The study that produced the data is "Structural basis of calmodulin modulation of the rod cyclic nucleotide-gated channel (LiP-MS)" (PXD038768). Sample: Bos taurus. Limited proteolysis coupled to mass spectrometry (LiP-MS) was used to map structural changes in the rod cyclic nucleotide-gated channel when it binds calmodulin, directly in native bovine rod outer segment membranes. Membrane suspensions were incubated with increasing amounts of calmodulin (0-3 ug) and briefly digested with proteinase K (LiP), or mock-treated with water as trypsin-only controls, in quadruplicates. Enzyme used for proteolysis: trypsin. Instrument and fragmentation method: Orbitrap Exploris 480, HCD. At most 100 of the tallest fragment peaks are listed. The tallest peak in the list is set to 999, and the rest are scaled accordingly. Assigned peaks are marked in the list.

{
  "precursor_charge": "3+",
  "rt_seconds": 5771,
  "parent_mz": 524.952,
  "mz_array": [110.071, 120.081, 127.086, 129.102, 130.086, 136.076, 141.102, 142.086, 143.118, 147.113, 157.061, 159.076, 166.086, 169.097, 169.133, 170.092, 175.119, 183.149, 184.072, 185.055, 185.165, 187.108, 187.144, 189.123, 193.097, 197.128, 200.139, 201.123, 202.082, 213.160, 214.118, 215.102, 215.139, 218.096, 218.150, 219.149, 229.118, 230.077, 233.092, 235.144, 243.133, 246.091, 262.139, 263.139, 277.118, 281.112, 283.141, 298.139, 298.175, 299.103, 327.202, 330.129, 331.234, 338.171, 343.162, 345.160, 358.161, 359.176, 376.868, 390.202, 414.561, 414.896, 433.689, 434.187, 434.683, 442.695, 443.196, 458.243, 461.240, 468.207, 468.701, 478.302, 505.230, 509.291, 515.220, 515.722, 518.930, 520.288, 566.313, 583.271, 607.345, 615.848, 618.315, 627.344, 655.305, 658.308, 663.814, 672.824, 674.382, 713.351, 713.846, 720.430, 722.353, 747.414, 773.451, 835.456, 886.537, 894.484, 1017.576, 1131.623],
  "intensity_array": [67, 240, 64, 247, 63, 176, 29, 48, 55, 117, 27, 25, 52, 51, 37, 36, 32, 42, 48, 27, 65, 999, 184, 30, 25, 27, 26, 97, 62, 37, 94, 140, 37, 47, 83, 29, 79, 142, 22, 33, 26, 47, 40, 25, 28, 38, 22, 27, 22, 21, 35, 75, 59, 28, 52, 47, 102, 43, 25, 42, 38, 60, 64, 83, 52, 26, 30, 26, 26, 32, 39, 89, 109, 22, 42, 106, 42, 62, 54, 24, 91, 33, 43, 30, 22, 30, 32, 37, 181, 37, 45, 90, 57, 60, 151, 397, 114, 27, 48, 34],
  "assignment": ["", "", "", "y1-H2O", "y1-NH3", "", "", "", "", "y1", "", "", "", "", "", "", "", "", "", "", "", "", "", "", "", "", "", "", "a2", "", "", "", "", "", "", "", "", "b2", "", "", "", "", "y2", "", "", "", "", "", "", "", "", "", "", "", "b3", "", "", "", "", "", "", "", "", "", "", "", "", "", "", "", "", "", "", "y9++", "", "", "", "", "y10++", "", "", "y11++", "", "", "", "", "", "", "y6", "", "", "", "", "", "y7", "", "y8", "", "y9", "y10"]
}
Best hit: NDIVNMLVGNKIDK, probability 0.99
Modified residues: none; Elemental formula: C67H117N19O22S; Calculated monoisotopic mass: 1571.8341 Da; Explained intensity: 19%; Cleavages seen: 9 of 13; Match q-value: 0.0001; Observed mass: 1571.834 Da; Stretches of unproven order: N1-D2, G9-I12
Probable second peptide in the scan: DVDLEFLAK, charge 2, m/z 525.28; its peaks: 215.102 b2, 218.150 y2, 330.129 b3, 331.234 y3, 478.302 y4, 607.345 y5, 720.430 y6, 835.456 y7